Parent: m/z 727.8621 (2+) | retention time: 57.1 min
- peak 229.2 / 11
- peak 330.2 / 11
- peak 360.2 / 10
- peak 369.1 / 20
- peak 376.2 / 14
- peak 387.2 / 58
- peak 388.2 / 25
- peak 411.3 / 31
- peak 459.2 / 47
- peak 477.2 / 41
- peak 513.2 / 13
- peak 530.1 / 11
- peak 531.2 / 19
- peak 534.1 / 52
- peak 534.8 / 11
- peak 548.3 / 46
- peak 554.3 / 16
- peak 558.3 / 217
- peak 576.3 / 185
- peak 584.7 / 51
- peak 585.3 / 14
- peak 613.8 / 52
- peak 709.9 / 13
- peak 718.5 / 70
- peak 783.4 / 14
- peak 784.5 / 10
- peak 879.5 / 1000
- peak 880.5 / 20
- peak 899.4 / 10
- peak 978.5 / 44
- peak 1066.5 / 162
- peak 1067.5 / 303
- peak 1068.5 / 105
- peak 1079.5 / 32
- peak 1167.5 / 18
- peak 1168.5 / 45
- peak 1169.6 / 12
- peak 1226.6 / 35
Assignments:
554.3	y4
879.5	y7
978.5	y8
1079.5	y9
1226.6	y10
613.8	y10++
229.2	b2
376.2	b3
477.2	b4
576.3	b5
459.2	b4-H2O
558.3	b5-H2O
548.3	a5
880.5	y7 iso1
Top candidate: VEFTVPEVDYTR
Chance of being right: 90%
Mass error: +0.5 ppm
Intensity explained: 62%
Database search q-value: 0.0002
Order not shown by the fragments: V1-E2, P6-V8, D9-R12

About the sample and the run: Taxon: Haloferax volcanii. Experimental condition: strain: H66; genotype: wild type; material: cells; extract: cytosolic fraction; medium: Hv-Ca medium with uracil; time: exponential phase (OD650 0.6-0.74). The peptides result from digestion with trypsin. The instrument in this experiment was LTQ Orbitrap Velos; ions were fragmented by CID. Fragments were measured at unit resolution, so match them within 0.5 m/z.